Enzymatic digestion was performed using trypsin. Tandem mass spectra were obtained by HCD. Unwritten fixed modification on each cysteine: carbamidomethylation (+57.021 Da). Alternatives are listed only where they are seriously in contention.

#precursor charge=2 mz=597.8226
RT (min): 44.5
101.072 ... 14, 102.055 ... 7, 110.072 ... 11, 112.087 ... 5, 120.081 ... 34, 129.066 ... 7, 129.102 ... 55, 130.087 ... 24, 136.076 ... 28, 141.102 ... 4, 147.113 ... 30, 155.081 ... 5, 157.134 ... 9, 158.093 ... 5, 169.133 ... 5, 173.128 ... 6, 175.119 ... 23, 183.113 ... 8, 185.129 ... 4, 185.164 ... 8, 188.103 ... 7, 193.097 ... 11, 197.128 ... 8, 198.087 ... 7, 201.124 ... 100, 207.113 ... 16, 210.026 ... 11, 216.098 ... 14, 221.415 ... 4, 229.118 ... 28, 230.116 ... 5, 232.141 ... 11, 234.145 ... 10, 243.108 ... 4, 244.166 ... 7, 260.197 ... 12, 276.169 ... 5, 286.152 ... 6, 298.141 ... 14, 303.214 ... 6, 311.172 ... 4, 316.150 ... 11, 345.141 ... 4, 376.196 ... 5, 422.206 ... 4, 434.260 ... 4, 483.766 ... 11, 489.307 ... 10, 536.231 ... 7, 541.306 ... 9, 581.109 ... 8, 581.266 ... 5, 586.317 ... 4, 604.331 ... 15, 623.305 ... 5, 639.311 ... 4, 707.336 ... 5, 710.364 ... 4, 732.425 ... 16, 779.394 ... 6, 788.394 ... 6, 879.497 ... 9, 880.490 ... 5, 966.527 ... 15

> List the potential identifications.
DLSFKDTQLK
Certainty: 99%

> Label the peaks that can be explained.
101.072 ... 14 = Imm-Q, 102.055 ... 7 = n/a, 110.072 ... 11 = n/a, 112.087 ... 5 = n/a, 120.081 ... 34 = Imm-F, 129.066 ... 7 = n/a, 129.102 ... 55 = y1-18, 130.087 ... 24 = y1-17, 136.076 ... 28 = n/a, 141.102 ... 4 = n/a, 147.113 ... 30 = y1, 155.081 ... 5 = n/a, 157.134 ... 9 = n/a, 158.093 ... 5 = n/a, 169.133 ... 5 = n/a, 173.128 ... 6 = n/a, 175.119 ... 23 = n/a, 183.113 ... 8 = n/a, 185.129 ... 4 = n/a, 185.164 ... 8 = n/a, 188.103 ... 7 = n/a, 193.097 ... 11 = n/a, 197.128 ... 8 = n/a, 198.087 ... 7 = n/a, 201.124 ... 100 = a2, 207.113 ... 16 = n/a, 210.026 ... 11 = n/a, 216.098 ... 14 = n/a, 221.415 ... 4 = n/a, 229.118 ... 28 = b2, 230.116 ... 5 = int TQ, 232.141 ... 11 = n/a, 234.145 ... 10 = n/a, 243.108 ... 4 = n/a, 244.166 ... 7 = n/a, 260.197 ... 12 = y2, 276.169 ... 5 = int FK, 286.152 ... 6 = n/a, 298.141 ... 14 = b3-18, 303.214 ... 6 = n/a, 311.172 ... 4 = n/a, 316.150 ... 11 = b3, 345.141 ... 4 = int DTQ, 376.196 ... 5 = n/a, 422.206 ... 4 = n/a, 434.260 ... 4 = n/a, 483.766 ... 11 = y8^2, 489.307 ... 10 = y4, 536.231 ... 7 = n/a, 541.306 ... 9 = n/a, 581.109 ... 8 = n/a, 581.266 ... 5 = n/a, 586.317 ... 4 = y5-18, 604.331 ... 15 = y5, 623.305 ... 5 = n/a, 639.311 ... 4 = n/a, 707.336 ... 5 = n/a, 710.364 ... 4 = n/a, 732.425 ... 16 = y6, 779.394 ... 6 = n/a, 788.394 ... 6 = n/a, 879.497 ... 9 = y7, 880.490 ... 5 = n/a, 966.527 ... 15 = y8

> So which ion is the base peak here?
Peak at m/z 201.124, assigned a2: the first 2 residues (DL), charge 1+, minus CO.